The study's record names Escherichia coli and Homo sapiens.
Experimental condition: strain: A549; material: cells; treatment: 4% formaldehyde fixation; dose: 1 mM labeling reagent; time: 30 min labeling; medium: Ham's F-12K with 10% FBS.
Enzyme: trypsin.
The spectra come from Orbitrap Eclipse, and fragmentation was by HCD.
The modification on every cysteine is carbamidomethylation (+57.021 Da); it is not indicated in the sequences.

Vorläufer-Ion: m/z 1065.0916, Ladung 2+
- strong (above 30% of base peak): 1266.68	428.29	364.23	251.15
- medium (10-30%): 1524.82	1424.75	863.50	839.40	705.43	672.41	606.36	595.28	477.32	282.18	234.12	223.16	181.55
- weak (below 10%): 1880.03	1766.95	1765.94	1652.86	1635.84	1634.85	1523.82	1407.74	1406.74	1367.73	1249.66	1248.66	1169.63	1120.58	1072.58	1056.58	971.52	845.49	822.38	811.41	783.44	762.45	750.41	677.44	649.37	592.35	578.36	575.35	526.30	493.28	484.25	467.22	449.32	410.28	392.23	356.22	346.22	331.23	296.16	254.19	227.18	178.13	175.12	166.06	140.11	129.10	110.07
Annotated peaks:
331.23  y2
428.29  y3
575.35  y4
672.41  y5
971.52  y8
1072.58  y9
1169.63  y10
1266.68  y11
1367.73  y12
1424.75  y13
1523.82  y14
1652.86  y15
1765.94  y16
251.15  b2
364.23  b3
477.32  b4
606.36  b5
705.43  b6
762.45  b7
863.50  b8
129.10  y1-H2O
410.28  y3-H2O
783.44  y6-NH3
1248.66  y11-H2O
1249.66  y11-NH3
1406.74  y13-H2O
1407.74  y13-NH3
1634.85  y15-H2O
1635.84  y15-NH3
346.22  b3-H2O
845.49  b8-H2O
223.16  a2
449.32  a4
578.36  a5
677.44  a6
1056.58  prec-NH3 2+
227.18  II internal
254.19  PK[+56.0262]-CO internal
282.18  PK[+56.0262] internal
296.16  TPP internal
356.22  IIE internal
467.22  PPTGN internal
493.28  HIIE internal
526.30  PFPK[+56.0262] internal
595.28  PPTGNQ internal
110.07  imm(H)
1524.82  y14 isotope
1766.95  y16 isotope
Potential peptides: {"LHIIEVGTPPTGNQPFPK[+56.0262]K": 0.90}
Chemical formula: C99H157N25O27 | Matched intensity: 87% | Bond coverage: 14 of 18 | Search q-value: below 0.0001 | Protein: Clathrin heavy chain 1 (CLTC, Q00610) | Residues: 228-246 | Protein's organism: Homo sapiens | Measured neutral mass: 2128.169 Da